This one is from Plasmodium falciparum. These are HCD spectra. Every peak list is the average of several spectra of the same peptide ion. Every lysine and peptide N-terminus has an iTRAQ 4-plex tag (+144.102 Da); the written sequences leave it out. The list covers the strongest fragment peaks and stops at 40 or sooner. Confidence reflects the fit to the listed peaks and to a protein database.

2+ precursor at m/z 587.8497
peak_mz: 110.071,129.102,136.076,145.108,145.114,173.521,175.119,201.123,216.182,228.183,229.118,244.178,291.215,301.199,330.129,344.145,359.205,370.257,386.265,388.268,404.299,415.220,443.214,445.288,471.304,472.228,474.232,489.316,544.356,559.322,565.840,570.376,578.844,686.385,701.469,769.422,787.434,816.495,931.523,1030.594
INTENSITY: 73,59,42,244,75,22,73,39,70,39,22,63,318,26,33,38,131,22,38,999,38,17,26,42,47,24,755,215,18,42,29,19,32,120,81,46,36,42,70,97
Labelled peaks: y1 (291.22); y2 (388.27); y3 (489.32); y5 (701.47); y6 (816.50); y7 (931.52); b1 (244.18); b2 (359.21); b3 (474.23); b5 (686.39); b6 (787.43); y2-H2O (370.26); y3-H2O (471.30); y4-H2O (570.38); b6-H2O (769.42); a1 (216.18); p-H2O²⁺ (578.84); internal VT (201.12); internal DI (229.12); internal DDI (344.15); internal DDIV (443.21); cleaved tag (145.11)
First choice: VDDIVTPK [0.99]
Modified residues: only the fixed ones | Chemical formula: C47[13C]6H91N11[15N]2O16 | Monoisotopic mass: 1173.6849 Da | Explained intensity: 81% | Stretches of unproven order: I4-V5